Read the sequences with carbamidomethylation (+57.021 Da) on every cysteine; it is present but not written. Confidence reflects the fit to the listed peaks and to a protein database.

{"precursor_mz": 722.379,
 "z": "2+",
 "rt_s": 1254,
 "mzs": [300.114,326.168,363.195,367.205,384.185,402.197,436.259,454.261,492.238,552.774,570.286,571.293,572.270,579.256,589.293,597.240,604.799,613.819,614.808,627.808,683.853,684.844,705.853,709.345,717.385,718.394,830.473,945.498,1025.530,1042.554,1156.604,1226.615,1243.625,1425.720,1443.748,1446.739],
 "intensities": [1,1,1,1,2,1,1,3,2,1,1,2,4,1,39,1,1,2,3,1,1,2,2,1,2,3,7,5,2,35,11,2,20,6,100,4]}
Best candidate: SISNPDLKPETSR [99%]
Monoisotopic mass: 1442.7365 Da; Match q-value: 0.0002; Neutral mass: 1442.743 Da; Cleavage: one end was not made by the enzyme; Order not fixed by the main ion series: S1-I2, T11-R13
Peak labels:
363.195	y3
492.238	y4
589.293	y5
717.385	y6
830.473	y7
945.498	y8
1042.554	y9
1156.604	y10
1243.625	y11
402.197	b4
572.270	y5-NH3
1025.530	y9-NH3
570.286	y10-NH3++
1226.615	y11-NH3
384.185	b4-H2O
597.240	b6-NH3
709.345	b7-H2O
1443.748	p
326.168	int. PDL

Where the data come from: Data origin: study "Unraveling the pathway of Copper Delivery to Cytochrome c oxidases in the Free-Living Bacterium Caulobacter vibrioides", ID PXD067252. The sample originates from Caulobacter vibrioides NA1000. Conditions of this sample: strain: NA1000; material: whole cells. Proteins were digested with trypsin. For these measurements the instrument was timsTOF Pro.